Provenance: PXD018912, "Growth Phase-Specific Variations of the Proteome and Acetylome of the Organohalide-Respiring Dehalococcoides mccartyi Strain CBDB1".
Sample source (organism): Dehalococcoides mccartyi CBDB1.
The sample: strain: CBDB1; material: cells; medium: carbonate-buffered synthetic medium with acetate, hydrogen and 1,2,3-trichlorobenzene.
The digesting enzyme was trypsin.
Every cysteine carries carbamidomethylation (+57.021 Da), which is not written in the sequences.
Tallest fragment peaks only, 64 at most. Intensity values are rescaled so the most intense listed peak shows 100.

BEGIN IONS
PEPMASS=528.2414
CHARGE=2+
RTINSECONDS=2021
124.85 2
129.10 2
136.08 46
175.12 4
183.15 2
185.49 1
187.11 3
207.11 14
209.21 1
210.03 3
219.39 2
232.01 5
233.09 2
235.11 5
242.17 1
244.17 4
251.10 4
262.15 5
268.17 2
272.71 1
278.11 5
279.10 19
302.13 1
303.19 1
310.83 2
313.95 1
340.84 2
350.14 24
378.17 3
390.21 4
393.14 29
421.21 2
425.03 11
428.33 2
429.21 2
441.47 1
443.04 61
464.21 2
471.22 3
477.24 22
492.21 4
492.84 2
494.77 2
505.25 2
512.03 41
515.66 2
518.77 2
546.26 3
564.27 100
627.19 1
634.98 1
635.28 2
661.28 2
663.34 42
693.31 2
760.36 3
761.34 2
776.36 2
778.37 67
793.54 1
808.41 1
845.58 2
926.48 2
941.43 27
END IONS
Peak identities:
175.12 → y1
262.15 → y2
390.21 → y3
477.24 → y4
564.27 → y5
663.34 → y6
778.37 → y7
941.43 → y8
471.22 → y8++
278.11 → b2
393.14 → b3
492.21 → b4
546.26 → y5-H2O
760.36 → y7-H2O
761.34 → y7-NH3
464.21 → a4
187.11 → int VS
251.10 → int YD-CO
279.10 → int YD
302.13 → int DVS
378.17 → int YDV
136.08 → imm Y
Best match: [Carbamyl]-AYDVSSQSR
Chance of being right: 80%
Next best: anything else (prob. 20%)
Precursor neutral mass: 1054.468 Da